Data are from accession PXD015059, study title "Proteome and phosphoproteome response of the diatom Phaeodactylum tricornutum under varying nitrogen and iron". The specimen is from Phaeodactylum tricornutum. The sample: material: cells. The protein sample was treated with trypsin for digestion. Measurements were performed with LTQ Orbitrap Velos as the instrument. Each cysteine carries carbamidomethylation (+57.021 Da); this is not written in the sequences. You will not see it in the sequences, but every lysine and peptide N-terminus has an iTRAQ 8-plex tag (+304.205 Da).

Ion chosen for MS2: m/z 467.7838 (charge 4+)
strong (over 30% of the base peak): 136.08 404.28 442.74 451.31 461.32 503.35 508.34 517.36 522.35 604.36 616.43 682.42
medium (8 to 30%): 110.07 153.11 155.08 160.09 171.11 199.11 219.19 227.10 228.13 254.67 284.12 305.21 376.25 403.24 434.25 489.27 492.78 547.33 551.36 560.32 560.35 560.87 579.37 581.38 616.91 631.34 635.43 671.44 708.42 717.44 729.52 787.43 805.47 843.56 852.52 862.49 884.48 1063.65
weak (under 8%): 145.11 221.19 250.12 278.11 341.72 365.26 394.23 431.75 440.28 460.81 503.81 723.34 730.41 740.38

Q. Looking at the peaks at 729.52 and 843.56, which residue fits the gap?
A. Gap: 114.04 | Match: asparagine (N) | Residue mass: 114.04

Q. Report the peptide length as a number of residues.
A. Length: 12 residues.

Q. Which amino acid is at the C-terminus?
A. K, that is, lysine.

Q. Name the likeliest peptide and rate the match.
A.
* VVLINYGPEAGK: confident, 99%

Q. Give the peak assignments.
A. 136.08 [Imm-Y], 254.67 [y(2)^2], 284.12 [int. GPE], 305.21 [cleaved tag], 394.23 [y(5)-H2O^2], 403.24 [y(5)^2], 404.28 [b(1)], 431.75 [y(6)^2], 440.28 [int. VLIN], 451.31 [y(1)], 503.35 [b(2)], 508.34 [y(2)], 579.37 [y(3)], 616.43 [b(3)], 708.42 [y(4)], 729.52 [b(4)], 805.47 [y(5)], 843.56 [b(5)], 862.49 [y(6)], 1063.65 [b(7)]

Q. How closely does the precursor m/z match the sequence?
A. +1.7 ppm, based on a calculated m/z of 467.7830.